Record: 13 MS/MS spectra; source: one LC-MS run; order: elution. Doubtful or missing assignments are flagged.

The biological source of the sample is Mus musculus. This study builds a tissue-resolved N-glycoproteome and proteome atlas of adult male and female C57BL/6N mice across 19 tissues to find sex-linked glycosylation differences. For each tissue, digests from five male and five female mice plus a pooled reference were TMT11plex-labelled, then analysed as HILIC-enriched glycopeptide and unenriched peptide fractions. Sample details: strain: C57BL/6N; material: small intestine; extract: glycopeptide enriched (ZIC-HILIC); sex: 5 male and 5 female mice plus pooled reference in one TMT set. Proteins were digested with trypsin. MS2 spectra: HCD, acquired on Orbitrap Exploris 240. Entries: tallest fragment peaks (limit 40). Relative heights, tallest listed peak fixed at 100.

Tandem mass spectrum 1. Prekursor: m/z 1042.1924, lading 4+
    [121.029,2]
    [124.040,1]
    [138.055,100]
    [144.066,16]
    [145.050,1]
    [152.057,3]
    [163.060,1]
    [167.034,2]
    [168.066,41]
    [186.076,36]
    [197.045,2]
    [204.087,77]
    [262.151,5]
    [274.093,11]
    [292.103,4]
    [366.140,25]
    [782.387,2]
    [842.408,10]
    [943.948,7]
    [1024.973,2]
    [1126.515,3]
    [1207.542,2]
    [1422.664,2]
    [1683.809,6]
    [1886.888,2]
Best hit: none found
Observed mass: 4164.740 Da

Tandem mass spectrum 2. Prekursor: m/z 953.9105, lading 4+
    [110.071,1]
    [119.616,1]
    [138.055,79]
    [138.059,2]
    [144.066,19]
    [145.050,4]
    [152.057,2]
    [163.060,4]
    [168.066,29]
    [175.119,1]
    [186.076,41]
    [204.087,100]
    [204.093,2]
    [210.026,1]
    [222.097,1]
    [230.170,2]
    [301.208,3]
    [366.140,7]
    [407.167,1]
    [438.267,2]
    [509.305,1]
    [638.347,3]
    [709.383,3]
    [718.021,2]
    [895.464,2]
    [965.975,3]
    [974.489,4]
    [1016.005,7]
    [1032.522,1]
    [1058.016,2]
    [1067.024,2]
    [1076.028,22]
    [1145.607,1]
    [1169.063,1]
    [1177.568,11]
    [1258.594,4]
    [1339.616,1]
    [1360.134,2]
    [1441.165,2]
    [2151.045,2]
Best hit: [+229.1629]-AHAEAWHLYN[+1864.6342]STYR (prob. 90%)
Calculated mass: 3811.5932 Da
Share of listed intensity explained: 90%
Observed mass: 3811.613 Da
Ions assigned:
| m/z | ion |
|---|---|
| 110.071 | immonium H |
| 138.055 | HexNAc fragment oxonium |
| 144.066 | HexNAc fragment oxonium |
| 168.066 | HexNAc-2H2O oxonium |
| 175.119 | y1 |
| 186.076 | HexNAc-H2O oxonium |
| 204.087 | HexNAc oxonium |
| 230.170 | whole tag |
| 301.208 | b1 |
| 366.140 | HexHexNAc oxonium |
| 438.267 | b2 |
| 509.305 | b3 |
| 638.347 | b4 |
| 709.383 | b5 |
| 895.464 | b6 |
| 974.489 | Y0++ |
| 1032.522 | b7 |
| 1076.028 | Y1++ |
| 1145.607 | b8 |
| 1177.568 | Y2++ |
| 1258.594 | Y3++ |
| 1339.616 | Y4++ |
| 2151.045 | Y1 |

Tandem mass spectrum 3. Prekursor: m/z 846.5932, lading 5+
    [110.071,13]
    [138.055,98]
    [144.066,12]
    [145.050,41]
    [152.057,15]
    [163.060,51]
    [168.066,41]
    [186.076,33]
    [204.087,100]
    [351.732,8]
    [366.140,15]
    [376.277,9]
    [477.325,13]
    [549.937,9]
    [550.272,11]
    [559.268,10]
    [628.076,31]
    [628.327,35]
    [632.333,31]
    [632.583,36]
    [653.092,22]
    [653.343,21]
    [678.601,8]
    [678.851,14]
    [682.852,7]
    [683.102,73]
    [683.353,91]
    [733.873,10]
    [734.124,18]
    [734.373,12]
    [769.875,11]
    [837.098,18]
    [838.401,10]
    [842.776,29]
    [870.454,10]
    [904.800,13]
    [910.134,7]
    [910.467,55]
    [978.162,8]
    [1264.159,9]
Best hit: [+229.1629]-K[+229.1629]DTC[+57.0215]AQEC[+57.0215]SHFNLTK[+229.1629] carrying about 1703 Da of N-glycan of unsettled composition (prob. 90%)
Observed mass: 4227.930 Da
Ions assigned:
| m/z | ion |
|---|---|
| 110.071 | immonium H |
| 138.055 | HexNAc fragment oxonium |
| 144.066 | HexNAc fragment oxonium |
| 168.066 | HexNAc-2H2O oxonium |
| 186.076 | HexNAc-H2O oxonium |
| 204.087 | HexNAc oxonium |
| 351.732 | b2++ |
| 366.140 | HexHexNAc oxonium |
| 376.277 | y1 |
| 477.325 | y2 |
| 559.268 | b10+++ |
| 632.333 | Y0++++ |
| 632.583 | Y0++++ M+1 |
| 682.852 | y9++ |
| 683.102 | Y1++++ |
| 683.353 | Y1++++ M+1 |
| 733.873 | Y2++++ |
| 734.124 | Y2++++ M+1 |
| 734.373 | Y2++++ M+2 |
| 769.875 | b9++ |
| 838.401 | b10++ |
| 842.776 | Y0+++ |
| 910.467 | Y1+++ |
| 978.162 | Y2+++ |

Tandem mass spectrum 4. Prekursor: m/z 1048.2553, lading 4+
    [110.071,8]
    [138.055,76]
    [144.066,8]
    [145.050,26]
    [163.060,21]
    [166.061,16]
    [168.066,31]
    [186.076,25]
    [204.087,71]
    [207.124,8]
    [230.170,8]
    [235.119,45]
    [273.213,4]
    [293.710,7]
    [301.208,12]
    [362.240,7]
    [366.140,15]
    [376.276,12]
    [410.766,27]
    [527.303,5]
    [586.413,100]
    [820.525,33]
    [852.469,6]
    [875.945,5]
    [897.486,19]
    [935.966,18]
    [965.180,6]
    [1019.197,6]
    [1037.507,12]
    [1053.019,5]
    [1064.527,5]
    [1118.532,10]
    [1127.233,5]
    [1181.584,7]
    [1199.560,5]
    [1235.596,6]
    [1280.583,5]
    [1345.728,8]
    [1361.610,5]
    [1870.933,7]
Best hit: [+229.1629]-APEPVEIRENSTDPHPIK[+229.1629] plus an N-glycan near 1703 Da; its composition is open (prob. 90%)
Observed mass: 4188.992 Da
Ions assigned:
| m/z | ion |
|---|---|
| 110.071 | immonium H |
| 138.055 | HexNAc fragment oxonium |
| 144.066 | HexNAc fragment oxonium |
| 168.066 | HexNAc-2H2O oxonium |
| 186.076 | HexNAc-H2O oxonium |
| 204.087 | HexNAc oxonium |
| 207.124 | internal PH-CO |
| 230.170 | whole tag |
| 235.119 | internal PH |
| 273.213 | a1 |
| 293.710 | y3++ |
| 301.208 | b1 |
| 362.240 | y4++ |
| 366.140 | HexHexNAc oxonium |
| 376.276 | y1 |
| 410.766 | y5++ |
| 527.303 | b3 |
| 586.413 | y3 |
| 820.525 | y5 |
| 852.469 | b6 |
| 897.486 | Y1+++ |
| 965.180 | Y2+++ |
| 1019.197 | Y3+++ |
| 1127.233 | Y5+++ |
| 1345.728 | Y1++ |

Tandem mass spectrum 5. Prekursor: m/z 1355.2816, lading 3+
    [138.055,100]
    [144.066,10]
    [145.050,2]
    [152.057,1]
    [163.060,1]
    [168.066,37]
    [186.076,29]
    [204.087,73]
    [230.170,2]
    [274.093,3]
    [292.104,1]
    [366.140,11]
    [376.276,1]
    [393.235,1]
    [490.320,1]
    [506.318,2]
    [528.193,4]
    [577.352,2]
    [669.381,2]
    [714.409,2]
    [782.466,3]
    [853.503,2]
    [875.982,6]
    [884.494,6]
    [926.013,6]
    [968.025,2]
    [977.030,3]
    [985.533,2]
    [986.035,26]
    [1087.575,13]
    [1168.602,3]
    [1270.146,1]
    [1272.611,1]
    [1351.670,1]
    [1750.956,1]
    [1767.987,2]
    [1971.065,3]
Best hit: [+229.1629]-YLYLASNHSNK[+229.1629] plus an N-glycan near 2296 Da; its composition is open (prob. 90%)
Observed mass: 4062.823 Da
Ions assigned:
| m/z | ion |
|---|---|
| 138.055 | HexNAc fragment oxonium |
| 144.066 | HexNAc fragment oxonium |
| 168.066 | HexNAc-2H2O oxonium |
| 186.076 | HexNAc-H2O oxonium |
| 204.087 | HexNAc oxonium |
| 230.170 | whole tag |
| 366.140 | HexHexNAc oxonium |
| 376.276 | y1 |
| 393.235 | b1 |
| 490.320 | y2 |
| 506.318 | b2 |
| 528.193 | Hex2HexNAc oxonium |
| 577.352 | y3 |
| 669.381 | b3 |
| 714.409 | y4 |
| 782.466 | b4 |
| 853.503 | b5 |
| 884.494 | Y0++ |
| 986.035 | Y1++ |
| 1087.575 | Y2++ |
| 1168.602 | Y3++ |
| 1767.987 | Y0 |
| 1971.065 | Y1 |

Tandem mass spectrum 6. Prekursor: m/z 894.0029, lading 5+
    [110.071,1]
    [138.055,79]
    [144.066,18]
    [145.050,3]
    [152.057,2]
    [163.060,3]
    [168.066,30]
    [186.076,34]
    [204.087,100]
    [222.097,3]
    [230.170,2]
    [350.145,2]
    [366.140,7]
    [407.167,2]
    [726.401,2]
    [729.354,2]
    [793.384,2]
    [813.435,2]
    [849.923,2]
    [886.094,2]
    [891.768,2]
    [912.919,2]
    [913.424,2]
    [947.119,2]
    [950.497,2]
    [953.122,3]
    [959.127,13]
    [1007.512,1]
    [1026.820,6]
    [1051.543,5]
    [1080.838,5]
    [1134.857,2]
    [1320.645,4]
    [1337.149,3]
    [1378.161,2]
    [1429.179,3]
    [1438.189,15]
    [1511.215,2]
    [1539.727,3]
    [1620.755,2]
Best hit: [+229.1629]-FTFTSHTPGDHQIC[+57.0215]LHSNSTR plus an N-glycan near 1794 Da; its composition is open (prob. 90%)
Observed mass: 4464.978 Da
Ions assigned:
| m/z | ion |
|---|---|
| 110.071 | immonium H |
| 138.055 | HexNAc fragment oxonium |
| 144.066 | HexNAc fragment oxonium |
| 168.066 | HexNAc-2H2O oxonium |
| 186.076 | HexNAc-H2O oxonium |
| 204.087 | HexNAc oxonium |
| 230.170 | whole tag |
| 366.140 | HexHexNAc oxonium |
| 407.167 | internal PGDH |
| 726.401 | b4 |
| 729.354 | b11++ |
| 793.384 | b12++ |
| 813.435 | b5 |
| 849.923 | b13++ |
| 950.497 | b6 |
| 959.127 | Y1+++ |
| 1026.820 | Y2+++ |
| 1051.543 | b7 |
| 1080.838 | Y3+++ |
| 1134.857 | Y4+++ |
| 1320.645 | b10 |
| 1438.189 | Y1++ |
| 1511.215 | Y1+Fuc++ |
| 1539.727 | Y2++ |
| 1620.755 | Y3++ |

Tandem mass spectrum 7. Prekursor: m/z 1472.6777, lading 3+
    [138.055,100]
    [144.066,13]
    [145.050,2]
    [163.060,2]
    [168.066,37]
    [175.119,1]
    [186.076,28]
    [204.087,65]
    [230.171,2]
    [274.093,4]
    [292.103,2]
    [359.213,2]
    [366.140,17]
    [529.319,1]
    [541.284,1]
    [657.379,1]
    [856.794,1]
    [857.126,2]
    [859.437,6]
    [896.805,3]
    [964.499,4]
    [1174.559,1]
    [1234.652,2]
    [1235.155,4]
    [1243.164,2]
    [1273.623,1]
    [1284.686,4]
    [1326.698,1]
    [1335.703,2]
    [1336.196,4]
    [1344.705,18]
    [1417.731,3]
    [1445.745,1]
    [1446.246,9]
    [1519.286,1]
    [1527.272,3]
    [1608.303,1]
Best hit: [+229.1629]-EGLQSDWEVSK[+229.1629]INGTHAR, glycosylated (about 1931 Da of glycan, composition uncertain) (prob. 90%)
Observed mass: 4415.011 Da
Ions assigned:
| m/z | ion |
|---|---|
| 138.055 | HexNAc fragment oxonium |
| 144.066 | HexNAc fragment oxonium |
| 168.066 | HexNAc-2H2O oxonium |
| 175.119 | y1 |
| 186.076 | HexNAc-H2O oxonium |
| 204.087 | HexNAc oxonium |
| 230.171 | whole tag |
| 359.213 | b1 |
| 366.140 | HexHexNAc oxonium |
| 529.319 | b3 |
| 541.284 | y5 |
| 657.379 | b4 |
| 859.437 | b6 |
| 896.805 | Y1+++ |
| 1174.559 | b8 |
| 1243.164 | Y0++ |
| 1273.623 | b9 |
| 1344.705 | Y1++ |
| 1417.731 | Y1+Fuc++ |
| 1446.246 | Y2++ |
| 1519.286 | Y2+Fuc++ |
| 1527.272 | Y3++ |
| 1608.303 | Y4++ |

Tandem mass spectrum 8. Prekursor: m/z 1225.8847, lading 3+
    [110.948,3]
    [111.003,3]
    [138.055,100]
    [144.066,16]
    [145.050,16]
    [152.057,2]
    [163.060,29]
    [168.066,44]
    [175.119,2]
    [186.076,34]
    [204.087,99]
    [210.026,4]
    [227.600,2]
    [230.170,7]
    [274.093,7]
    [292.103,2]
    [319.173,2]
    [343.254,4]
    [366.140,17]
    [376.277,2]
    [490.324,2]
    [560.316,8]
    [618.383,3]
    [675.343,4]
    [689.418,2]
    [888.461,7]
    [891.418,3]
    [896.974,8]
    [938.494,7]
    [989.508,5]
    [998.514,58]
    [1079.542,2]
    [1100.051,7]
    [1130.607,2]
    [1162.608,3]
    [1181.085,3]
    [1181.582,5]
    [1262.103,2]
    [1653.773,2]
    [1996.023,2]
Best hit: [+229.1629]-IFQANVSEDAAVGSR with an N-glycan of about 1882 Da, composition not settled, taking the precursor as the M+1 isotope peak (prob. 90%)
Observed mass: 3674.632 Da
Ions assigned:
| m/z | ion |
|---|---|
| 138.055 | HexNAc fragment oxonium |
| 144.066 | HexNAc fragment oxonium |
| 168.066 | HexNAc-2H2O oxonium |
| 175.119 | y1 |
| 186.076 | HexNAc-H2O oxonium |
| 204.087 | HexNAc oxonium |
| 230.170 | whole tag |
| 274.093 | NeuAc-H2O oxonium |
| 292.103 | NeuAc oxonium |
| 319.173 | y3 |
| 343.254 | b1 |
| 366.140 | HexHexNAc oxonium |
| 490.324 | b2 |
| 560.316 | y6 |
| 618.383 | b3 |
| 675.343 | y7 |
| 689.418 | b4 |
| 891.418 | y9 |
| 896.974 | Y0++ |
| 998.514 | Y1++ |
| 1100.051 | Y2++ |
| 1181.085 | Y3++ |
| 1181.582 | Y3++ M+1 |
| 1262.103 | Y4++ |
| 1996.023 | Y1 |

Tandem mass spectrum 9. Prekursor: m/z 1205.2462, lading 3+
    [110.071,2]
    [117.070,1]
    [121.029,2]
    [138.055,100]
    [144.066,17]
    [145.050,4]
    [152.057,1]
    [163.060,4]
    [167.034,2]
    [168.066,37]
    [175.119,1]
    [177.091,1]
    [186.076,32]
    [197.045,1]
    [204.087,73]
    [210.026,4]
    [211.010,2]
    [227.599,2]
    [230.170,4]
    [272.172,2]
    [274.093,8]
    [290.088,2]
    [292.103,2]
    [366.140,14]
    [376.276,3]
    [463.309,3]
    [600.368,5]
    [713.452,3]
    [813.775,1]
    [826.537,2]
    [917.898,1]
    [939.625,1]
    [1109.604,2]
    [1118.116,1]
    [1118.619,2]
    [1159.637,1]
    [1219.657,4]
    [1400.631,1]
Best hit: [+229.1629]-FTC[+57.0215]NQTTDVIIIHSK[+229.1629], glycosylated (about 1379 Da of glycan, composition uncertain) (prob. 90%)
Observed mass: 3612.717 Da
Ions assigned:
| m/z | ion |
|---|---|
| 110.071 | immonium H |
| 138.055 | HexNAc fragment oxonium |
| 144.066 | HexNAc fragment oxonium |
| 168.066 | HexNAc-2H2O oxonium |
| 186.076 | HexNAc-H2O oxonium |
| 204.087 | HexNAc oxonium |
| 230.170 | whole tag |
| 366.140 | HexHexNAc oxonium |
| 376.276 | y1 |
| 463.309 | y2 |
| 600.368 | y3 |
| 713.452 | y4 |
| 826.537 | y5 |
| 939.625 | y6 |
| 1118.116 | Y0++ |
| 1118.619 | Y0++ M+1 |
| 1219.657 | Y1++ |

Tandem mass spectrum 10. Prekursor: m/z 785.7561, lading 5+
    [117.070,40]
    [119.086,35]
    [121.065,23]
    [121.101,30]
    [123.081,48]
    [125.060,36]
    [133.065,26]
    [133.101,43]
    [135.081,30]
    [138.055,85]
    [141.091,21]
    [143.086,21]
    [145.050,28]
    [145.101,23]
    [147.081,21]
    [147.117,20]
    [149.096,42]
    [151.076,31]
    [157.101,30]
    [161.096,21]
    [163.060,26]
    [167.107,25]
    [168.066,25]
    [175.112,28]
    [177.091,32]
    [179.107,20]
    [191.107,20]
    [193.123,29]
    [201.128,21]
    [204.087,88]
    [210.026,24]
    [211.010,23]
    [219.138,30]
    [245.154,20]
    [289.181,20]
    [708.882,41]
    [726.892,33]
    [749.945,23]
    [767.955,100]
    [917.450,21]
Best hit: not identified
Observed mass: 3923.744 Da

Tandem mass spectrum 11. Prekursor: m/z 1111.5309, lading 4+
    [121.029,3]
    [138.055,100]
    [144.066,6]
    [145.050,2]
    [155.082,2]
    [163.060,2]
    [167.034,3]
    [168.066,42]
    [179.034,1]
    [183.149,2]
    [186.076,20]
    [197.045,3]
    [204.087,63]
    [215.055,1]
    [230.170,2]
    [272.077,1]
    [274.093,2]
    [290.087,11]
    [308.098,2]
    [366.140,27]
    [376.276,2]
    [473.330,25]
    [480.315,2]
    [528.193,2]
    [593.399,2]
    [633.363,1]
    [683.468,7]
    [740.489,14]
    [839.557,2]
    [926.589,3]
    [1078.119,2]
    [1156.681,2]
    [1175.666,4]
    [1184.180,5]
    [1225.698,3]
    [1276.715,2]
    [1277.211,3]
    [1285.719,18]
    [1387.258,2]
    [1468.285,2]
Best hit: [+229.1629]-LHINYNNLTESVGPLPK[+229.1629] with an N-glycan of about 2076 Da, composition not settled (prob. 90%)
Observed mass: 4442.094 Da
Ions assigned:
| m/z | ion |
|---|---|
| 138.055 | HexNAc fragment oxonium |
| 144.066 | HexNAc fragment oxonium |
| 155.082 | internal GP |
| 168.066 | HexNAc-2H2O oxonium |
| 186.076 | HexNAc-H2O oxonium |
| 204.087 | HexNAc oxonium |
| 230.170 | whole tag |
| 274.093 | NeuAc-H2O oxonium |
| 366.140 | HexHexNAc oxonium |
| 376.276 | y1 |
| 473.330 | y2 |
| 480.315 | b2 |
| 528.193 | Hex2HexNAc oxonium |
| 593.399 | b3 |
| 683.468 | y4 |
| 740.489 | y5 |
| 839.557 | y6 |
| 926.589 | y7 |
| 1156.681 | y9 |
| 1184.180 | Y0++ |
| 1285.719 | Y1++ |
| 1387.258 | Y2++ |
| 1468.285 | Y3++ |

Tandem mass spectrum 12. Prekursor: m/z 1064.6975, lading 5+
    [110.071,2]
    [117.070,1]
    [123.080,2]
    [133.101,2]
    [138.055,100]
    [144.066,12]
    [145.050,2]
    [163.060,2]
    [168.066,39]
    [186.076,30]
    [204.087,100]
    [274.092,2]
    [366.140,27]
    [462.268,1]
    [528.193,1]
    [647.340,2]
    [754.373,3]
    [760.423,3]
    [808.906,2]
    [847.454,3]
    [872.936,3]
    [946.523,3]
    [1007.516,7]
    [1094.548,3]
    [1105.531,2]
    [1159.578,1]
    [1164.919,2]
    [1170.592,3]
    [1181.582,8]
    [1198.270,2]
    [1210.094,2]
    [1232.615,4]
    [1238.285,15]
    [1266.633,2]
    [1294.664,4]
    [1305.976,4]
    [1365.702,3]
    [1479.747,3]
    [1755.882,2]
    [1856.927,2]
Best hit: [+229.1629]-GLC[+57.0215]SISVGANLTTFDGAHNAISSPGVYELSSR, glycosylated (about 1810 Da of glycan, composition uncertain) (prob. 90%)
Observed mass: 5318.451 Da
Ions assigned:
| m/z | ion |
|---|---|
| 110.071 | immonium H |
| 138.055 | HexNAc fragment oxonium |
| 144.066 | HexNAc fragment oxonium |
| 168.066 | HexNAc-2H2O oxonium |
| 186.076 | HexNAc-H2O oxonium |
| 204.087 | HexNAc oxonium |
| 366.140 | HexHexNAc oxonium |
| 462.268 | y4 |
| 528.193 | Hex2HexNAc oxonium |
| 647.340 | b4 |
| 754.373 | y6 |
| 760.423 | b5 |
| 808.906 | y15++ |
| 847.454 | b6 |
| 872.936 | y17++ |
| 946.523 | b7 |
| 1007.516 | y9 |
| 1094.548 | y10 |
| 1181.582 | y11 |
| 1238.285 | Y1+++ |
| 1294.664 | y12 |
| 1305.976 | Y2+++ |
| 1365.702 | y13 |
| 1479.747 | y14 |
| 1856.927 | Y1++ |

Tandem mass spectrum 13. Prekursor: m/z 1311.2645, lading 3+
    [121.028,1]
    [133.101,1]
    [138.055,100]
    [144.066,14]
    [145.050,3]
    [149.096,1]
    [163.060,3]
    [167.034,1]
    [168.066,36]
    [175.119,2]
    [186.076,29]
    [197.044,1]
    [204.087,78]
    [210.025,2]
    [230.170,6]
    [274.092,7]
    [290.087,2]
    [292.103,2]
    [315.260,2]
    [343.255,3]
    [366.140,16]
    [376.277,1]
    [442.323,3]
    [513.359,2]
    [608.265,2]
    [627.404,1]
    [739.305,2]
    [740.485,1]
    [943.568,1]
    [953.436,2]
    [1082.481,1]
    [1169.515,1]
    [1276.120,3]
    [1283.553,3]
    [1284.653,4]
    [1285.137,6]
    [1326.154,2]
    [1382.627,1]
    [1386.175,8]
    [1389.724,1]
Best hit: no peptide assigned
Observed mass: 3930.772 Da